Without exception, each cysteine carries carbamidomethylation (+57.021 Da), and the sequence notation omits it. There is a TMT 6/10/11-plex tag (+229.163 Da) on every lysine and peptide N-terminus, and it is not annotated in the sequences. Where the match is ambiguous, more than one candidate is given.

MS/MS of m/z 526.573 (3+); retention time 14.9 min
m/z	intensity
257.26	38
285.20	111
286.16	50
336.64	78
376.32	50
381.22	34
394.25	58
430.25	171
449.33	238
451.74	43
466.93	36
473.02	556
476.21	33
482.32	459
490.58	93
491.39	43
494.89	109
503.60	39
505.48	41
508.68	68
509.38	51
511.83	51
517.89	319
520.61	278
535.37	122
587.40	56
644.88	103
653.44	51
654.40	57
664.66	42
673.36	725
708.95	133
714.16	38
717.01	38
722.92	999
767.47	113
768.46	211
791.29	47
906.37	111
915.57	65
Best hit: GTFHDDRDDGVD (prob. 99%)
Modifications: only the fixed ones
Chemical formula: C62[13C]4H97N18[15N]O26
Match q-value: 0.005
Source protein: Isoform 3 of Bcl-2-associated transcription factor 1 (BCLAF1, Q9NYF8-3)
Position in protein: 795-806
Organism: Homo sapiens
Observed mass: 1576.697 Da
Residues the ladder does not order: G1-F3, R7-D9
Assignments: 722.92 = b11^2+; 673.36 = b10^2+; 482.32 = b11^3+; 449.33 = b10^3+; 430.25 = b9^3+; 535.37 = b3; 906.37 = y8; 644.88 = b9^2+; 394.25 = b5^2+; 654.40 = b4-18; 791.29 = y7; 451.74 = b6^2+

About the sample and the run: The sample comes from Homo sapiens. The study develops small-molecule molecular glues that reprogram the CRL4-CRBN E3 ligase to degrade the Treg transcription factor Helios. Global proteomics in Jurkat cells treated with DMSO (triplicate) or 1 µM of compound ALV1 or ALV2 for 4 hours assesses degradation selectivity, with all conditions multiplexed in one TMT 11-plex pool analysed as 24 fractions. The proteins underwent trypsin digestion. The fragmentation method was CID, and the measurements were made on Orbitrap Fusion Lumos. The fragment scans are low resolution (about ±0.5 m/z).